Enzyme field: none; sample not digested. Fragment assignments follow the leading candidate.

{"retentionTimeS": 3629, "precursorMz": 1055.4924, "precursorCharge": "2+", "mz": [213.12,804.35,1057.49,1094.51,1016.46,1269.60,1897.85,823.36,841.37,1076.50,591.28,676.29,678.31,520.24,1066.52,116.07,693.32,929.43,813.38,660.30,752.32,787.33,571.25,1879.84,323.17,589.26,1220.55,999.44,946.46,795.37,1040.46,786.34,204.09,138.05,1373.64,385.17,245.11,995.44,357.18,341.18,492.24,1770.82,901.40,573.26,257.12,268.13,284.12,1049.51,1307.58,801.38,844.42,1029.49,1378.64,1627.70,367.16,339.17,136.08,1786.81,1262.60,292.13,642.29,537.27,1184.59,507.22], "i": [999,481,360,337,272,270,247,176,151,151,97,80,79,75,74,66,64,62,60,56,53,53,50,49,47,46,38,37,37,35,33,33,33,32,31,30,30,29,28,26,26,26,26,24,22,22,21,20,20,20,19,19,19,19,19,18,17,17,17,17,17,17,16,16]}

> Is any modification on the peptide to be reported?
No.

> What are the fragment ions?
116.07 is y1+ +P, 213.12 is y2+ +P, 341.18 is y3+ +Q, 1016.46 is y9+, 1269.60 is y12+ +PGV, 357.18 is b4+, 520.24 is b5+ +Y, 591.28 is b6+ +A, 678.31 is b7+ +S, 841.37 is b8+ +Y, 995.44 is b10+ +PG, 1094.51 is b11+ +V, 1262.60 is b13+ +PA, 1897.85 is b18+, 323.17 is y3-H2O+, 901.40 is y8-H2O+, 999.44 is y9-NH3+, 268.13 is b3-H2O+, 339.17 is b4-H2O+, 573.26 is b6-H2O+, 660.30 is b7-H2O+, 823.36 is b8-H2O+, 1076.50 is b11-H2O+, 1879.84 is b18-H2O+, 492.24 is a5+, 813.38 is a8+, 1066.52 is a11+, 257.12 is internal-QQ, 284.12 is internal-PAD, 292.13 is internal-YQ, 385.17 is internal-PADT, 537.27 is internal-PGVPAD, 676.29 is internal-PADTYQ, 136.08 is Y immonium

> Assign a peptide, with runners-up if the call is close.
PSTAYASYPGVPADTYQQPP
P(correct): 99%
Competing matches: none

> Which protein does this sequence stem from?
Synaptogyrin-2 (SYNGR2, A7E3W5), residues 188 to 207.

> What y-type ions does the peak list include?
y1, y2, y3, y9 and y12.

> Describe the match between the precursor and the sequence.
The error is +0.5 ppm, given a calculated m/z of 1055.4918.

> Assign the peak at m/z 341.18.
The peak at m/z 341.18 is the ion y3+, which here means the last 3 residues (QPP), charge 1+.